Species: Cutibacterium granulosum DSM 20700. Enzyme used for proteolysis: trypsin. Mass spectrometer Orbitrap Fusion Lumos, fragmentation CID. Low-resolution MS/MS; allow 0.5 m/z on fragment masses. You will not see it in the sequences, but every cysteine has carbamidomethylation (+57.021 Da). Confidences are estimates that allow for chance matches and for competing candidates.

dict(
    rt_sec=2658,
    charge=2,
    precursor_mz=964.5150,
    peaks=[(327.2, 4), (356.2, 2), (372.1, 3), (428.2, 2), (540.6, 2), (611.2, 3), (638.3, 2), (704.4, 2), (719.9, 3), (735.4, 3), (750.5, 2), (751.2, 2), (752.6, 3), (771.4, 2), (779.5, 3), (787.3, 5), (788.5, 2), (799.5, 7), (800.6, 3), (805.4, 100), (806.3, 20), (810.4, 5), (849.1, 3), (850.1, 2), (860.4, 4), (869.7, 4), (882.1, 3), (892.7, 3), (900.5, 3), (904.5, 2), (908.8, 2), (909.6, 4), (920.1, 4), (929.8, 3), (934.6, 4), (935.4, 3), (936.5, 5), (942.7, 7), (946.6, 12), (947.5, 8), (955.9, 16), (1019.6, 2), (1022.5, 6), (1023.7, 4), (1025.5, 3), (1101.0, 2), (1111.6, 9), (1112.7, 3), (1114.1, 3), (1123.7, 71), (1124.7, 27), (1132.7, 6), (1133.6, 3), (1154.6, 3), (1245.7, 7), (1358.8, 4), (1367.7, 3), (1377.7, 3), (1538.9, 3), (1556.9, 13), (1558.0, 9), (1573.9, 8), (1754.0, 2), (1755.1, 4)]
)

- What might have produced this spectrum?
  SQRPTLLIVDGHSMAFR, very high

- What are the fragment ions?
  372.1 [b3] | 611.2 [y5] | 779.5 [b7-NH3] | 787.3 [y7-H2O] | 805.4 [y7] | 806.3 [y7 13C] | 892.7 [b8-NH3] | 909.6 [b8] | 955.9 [precursor-H2O++] | 1019.6 [y9] | 1123.7 [b10] | 1124.7 [b10 13C] | 1132.7 [y10] | 1133.6 [y10 13C] | 1245.7 [y11] | 1358.8 [y12] | 1538.9 [y14-H2O] | 1556.9 [y14] | 1558.0 [y14 13C] | 1754.0 [b16]

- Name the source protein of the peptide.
  DNA polymerase I (polA, U1FAR7), residues 2 to 18.

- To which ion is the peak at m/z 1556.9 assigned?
  Peak at m/z 1556.9, assigned y14: the last 14 residues (PTLLIVDGHSMAFR), charge 1+.